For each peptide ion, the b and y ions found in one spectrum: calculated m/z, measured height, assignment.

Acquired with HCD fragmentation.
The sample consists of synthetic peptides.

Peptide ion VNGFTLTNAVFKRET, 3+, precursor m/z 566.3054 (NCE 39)
mass=120.066, height=24 y1
mass=214.119, height=30 b2
mass=271.140, height=18 b3
mass=340.690, height=4 y5 2+
mass=405.209, height=24 y3
mass=425.743, height=7 y7 2+
mass=482.764, height=16 y8 2+
mass=533.304, height=46 y4
mass=589.830, height=14 y10 2+
mass=640.354, height=19 y11 2+
mass=680.373, height=81 y5
mass=742.399, height=5 y13 2+
mass=779.441, height=53 y6
mass=850.478, height=42 y7
mass=964.521, height=68 y8
mass=1065.569, height=100 y9
mass=1178.653, height=30 y10
mass=1279.700, height=17 y11

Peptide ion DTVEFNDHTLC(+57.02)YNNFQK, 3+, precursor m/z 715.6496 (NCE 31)
mass=147.113, height=32 y1
mass=217.082, height=100 b2
mass=275.171, height=20 y2
mass=316.150, height=13 b3
mass=422.240, height=22 y3
mass=445.193, height=10 b4
mass=487.213, height=6 y7 2+
mass=536.283, height=17 y4
mass=650.326, height=29 y5
mass=662.809, height=25 y10 2+
mass=720.322, height=8 y11 2+
mass=777.344, height=29 y12 2+
mass=813.389, height=31 y6
mass=850.878, height=77 y13 2+
mass=915.399, height=71 y14 2+
mass=964.933, height=43 y15 2+
mass=973.420, height=48 y7
mass=1086.504, height=33 y8
mass=1187.551, height=35 y9

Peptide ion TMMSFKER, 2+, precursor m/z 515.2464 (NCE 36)
mass=175.119, height=29 y1
mass=233.095, height=27 b2
mass=290.166, height=2 y4 2+
mass=304.162, height=8 y2
mass=333.682, height=8 y5 2+
mass=399.202, height=10 y6 2+
mass=432.257, height=16 y3
mass=464.723, height=4 y7 2+
mass=579.325, height=19 y4
mass=666.357, height=72 y5
mass=797.397, height=100 y6
mass=928.438, height=8 y7

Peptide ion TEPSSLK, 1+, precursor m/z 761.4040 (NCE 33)
mass=147.113, height=5 y1
mass=231.098, height=8 b2
mass=260.197, height=7 y2
mass=328.150, height=2 b3
mass=347.229, height=16 y3
mass=434.261, height=7 y4
mass=502.214, height=3 b5
mass=531.314, height=100 y5
mass=615.298, height=3 b6
mass=660.356, height=3 y6

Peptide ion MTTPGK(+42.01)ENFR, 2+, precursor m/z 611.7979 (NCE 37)
mass=175.119, height=17 y1
mass=233.095, height=8 b2
mass=322.187, height=6 y2
mass=368.193, height=2 y5 2+
mass=436.230, height=15 y3
mass=445.230, height=62 y7 2+
mass=495.754, height=3 y8 2+
mass=565.273, height=22 y4
mass=735.378, height=14 y5
mass=792.400, height=53 y6
mass=889.453, height=100 y7
mass=990.500, height=15 y8
mass=1091.548, height=6 y9

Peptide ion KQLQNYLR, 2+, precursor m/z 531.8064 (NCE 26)
mass=175.119, height=18 y1
mass=257.161, height=10 b2
mass=288.203, height=4 y2
mass=370.245, height=7 b3
mass=451.266, height=6 y3
mass=467.759, height=10 y7 2+
mass=498.303, height=1 b4
mass=565.309, height=18 y4
mass=693.368, height=34 y5
mass=775.410, height=3 b6
mass=806.452, height=100 y6
mass=888.494, height=6 b7
mass=934.510, height=87 y7

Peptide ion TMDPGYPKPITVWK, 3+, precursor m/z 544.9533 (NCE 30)
mass=147.113, height=8 y1
mass=233.095, height=13 b2
mass=333.192, height=16 y2
mass=348.122, height=9 b3
mass=372.226, height=3 y6 2+
mass=432.261, height=2 y3
mass=484.800, height=3 y8 2+
mass=533.308, height=4 y4
mass=566.332, height=4 y9 2+
mass=594.842, height=6 y10 2+
mass=643.369, height=100 y11 2+
mass=665.260, height=1 b6
mass=700.882, height=23 y12 2+
mass=743.445, height=16 y6
mass=766.403, height=6 y13 2+
mass=871.540, height=2 y7
mass=968.593, height=28 y8
mass=1188.678, height=2 y10

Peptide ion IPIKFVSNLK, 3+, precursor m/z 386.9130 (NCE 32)
mass=147.113, height=27 y1
mass=211.144, height=36 b2
mass=260.197, height=16 y2
mass=374.240, height=15 y3
mass=418.255, height=33 y7 2+
mass=461.272, height=71 y4
mass=474.797, height=10 y8 2+
mass=523.324, height=21 y9 2+
mass=560.340, height=42 y5
mass=707.409, height=100 y6
mass=835.504, height=89 y7
mass=899.535, height=2 b8
mass=948.588, height=16 y8

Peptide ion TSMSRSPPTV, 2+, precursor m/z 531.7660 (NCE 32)
mass=118.086, height=20 y1
mass=189.087, height=49 b2
mass=219.134, height=4 y2
mass=316.187, height=16 y3
mass=320.127, height=1 b3
mass=325.650, height=9 b6 2+
mass=374.176, height=20 b7 2+
mass=407.159, height=2 b4
mass=413.239, height=36 y4
mass=422.703, height=19 b8 2+
mass=437.726, height=1 y8 2+
mass=473.227, height=9 b9 2+
mass=500.271, height=6 y5
mass=563.261, height=28 b5
mass=650.293, height=52 b6
mass=656.373, height=10 y6
mass=743.405, height=65 y7
mass=747.345, height=8 b7
mass=844.398, height=7 b8
mass=874.445, height=100 y8
mass=945.446, height=32 b9
mass=961.477, height=24 y9

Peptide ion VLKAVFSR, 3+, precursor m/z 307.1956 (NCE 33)
mass=175.119, height=50 y1
mass=262.151, height=30 y2
mass=354.214, height=3 y6 2+
mass=409.219, height=36 y3
mass=412.292, height=6 b4
mass=508.288, height=27 y4
mass=579.325, height=100 y5
mass=707.420, height=9 y6

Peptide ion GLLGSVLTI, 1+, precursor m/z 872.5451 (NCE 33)
mass=171.113, height=39 b2
mass=233.150, height=37 y2
mass=284.197, height=46 b3
mass=341.218, height=54 b4
mass=428.250, height=68 b5
mass=527.319, height=100 b6
mass=640.403, height=27 b7

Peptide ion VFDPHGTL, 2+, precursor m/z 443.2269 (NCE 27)
mass=132.102, height=4 y1
mass=233.150, height=2 y2
mass=247.144, height=22 b2
mass=362.171, height=7 b3
mass=377.680, height=1 b7 2+
mass=393.693, height=7 y7 2+
mass=427.230, height=36 y4
mass=524.283, height=100 y5
mass=639.310, height=52 y6
mass=754.352, height=2 b7
mass=786.378, height=59 y7